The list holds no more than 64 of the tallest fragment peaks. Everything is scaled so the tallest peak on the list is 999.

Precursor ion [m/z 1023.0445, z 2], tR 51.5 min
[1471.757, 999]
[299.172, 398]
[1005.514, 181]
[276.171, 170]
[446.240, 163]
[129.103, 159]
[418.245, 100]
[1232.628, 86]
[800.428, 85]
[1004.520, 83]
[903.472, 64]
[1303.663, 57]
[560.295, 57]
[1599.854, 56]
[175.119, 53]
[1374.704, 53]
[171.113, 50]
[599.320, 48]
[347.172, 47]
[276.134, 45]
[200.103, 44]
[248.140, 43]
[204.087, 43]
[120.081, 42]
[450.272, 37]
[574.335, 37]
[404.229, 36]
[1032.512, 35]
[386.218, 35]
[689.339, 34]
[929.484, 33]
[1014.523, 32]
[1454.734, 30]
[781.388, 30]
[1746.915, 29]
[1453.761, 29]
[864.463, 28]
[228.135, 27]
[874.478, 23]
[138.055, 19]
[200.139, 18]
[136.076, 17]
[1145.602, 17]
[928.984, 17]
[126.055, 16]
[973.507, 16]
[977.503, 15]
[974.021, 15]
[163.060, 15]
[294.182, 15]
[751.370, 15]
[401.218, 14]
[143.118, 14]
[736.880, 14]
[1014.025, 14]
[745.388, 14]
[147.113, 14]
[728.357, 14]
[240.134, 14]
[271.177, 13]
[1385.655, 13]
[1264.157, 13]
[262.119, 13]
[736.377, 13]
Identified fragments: y13 = 1471.757; b3 = 299.172; int FK = 276.171; b4 = 446.240; a4 = 418.245; y10 = 1232.628; y14^2+ = 800.428; y7 = 903.472; y11 = 1303.663; y4 = 560.295; y14 = 1599.854; y1 = 175.119; y12 = 1374.704; b2 = 171.113; int AQF = 347.172; int QF = 276.134; int AQ = 200.103; int QF-CO = 248.140; imm(F) = 120.081; b5 = 574.335; int QFK = 404.229; y8 = 1032.512; y5 = 689.339; y16-NH3^2+ = 929.484; p-NH3^2+ = 1014.523; y13-NH3 = 1454.734; y15 = 1746.915; y9 = 1145.602; y16-H2O^2+ = 928.984; y17^2+ = 973.507; a2 = 143.118; y13^2+ M+1 = 736.880; int PAA = 240.134; a3 = 271.177; y13^2+ = 736.377
Leading candidate: VAQFKPAASLETLEAQWR (99%)
Formula: C93H145N25O27; Theoretical neutral mass: 2044.0742 Da; Intensity explained: 75%; Taxon: Homo sapiens; Measured neutral mass: 2044.074 Da

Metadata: The origin of the sample is Homo sapiens. Tandem mass spectra were obtained by HCD.